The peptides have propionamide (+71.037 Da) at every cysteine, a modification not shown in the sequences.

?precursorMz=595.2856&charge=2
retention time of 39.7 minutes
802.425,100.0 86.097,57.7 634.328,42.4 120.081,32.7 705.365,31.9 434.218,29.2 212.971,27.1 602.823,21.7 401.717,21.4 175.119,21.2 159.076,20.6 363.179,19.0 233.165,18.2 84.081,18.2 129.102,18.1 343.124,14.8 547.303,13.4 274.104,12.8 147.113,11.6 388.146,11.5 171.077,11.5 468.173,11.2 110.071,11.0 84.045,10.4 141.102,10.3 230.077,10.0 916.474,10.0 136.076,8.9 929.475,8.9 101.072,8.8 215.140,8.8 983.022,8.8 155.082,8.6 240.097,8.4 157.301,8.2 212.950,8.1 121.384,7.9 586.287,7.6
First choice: TGDNPASLAGMR
Confidence in the match: 99%
Formula: C47H80N16O18S | Calculated monoisotopic mass: 1188.5557 Da | Precursor mass error: +0.8 ppm | Cleavages seen: 9 of 11 | From protein: Xylulose kinase (XYLB, Q3SYZ6) | Organism: Bos taurus | Neutral mass: 1188.557 Da | Termini: one end was not made by the enzyme | Residues the ladder does not order: T1-G2, G10-M11
Marked peaks: imm(L/I) (86.097), b2+ (159.076), y1+ (175.119), int(DN) (230.077), b3+ (274.104), y3+ (363.179), b4+ (388.146), y8++ (401.717), y4+ (434.218), b5-NH3+ (468.173), y5+ (547.303), y6+ (634.328), y7+ (705.365), y8+ (802.425), y9+ (916.474)

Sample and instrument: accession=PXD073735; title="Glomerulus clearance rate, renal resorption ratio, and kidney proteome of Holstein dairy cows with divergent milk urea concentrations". Species sampled: Bos taurus. Recorded for this sample: strain: German Holstein; material: kidney cortex and medulla; medium: total mixed ration, 15% crude protein. The proteins underwent trypsin digestion. Run on Q Exactive HF.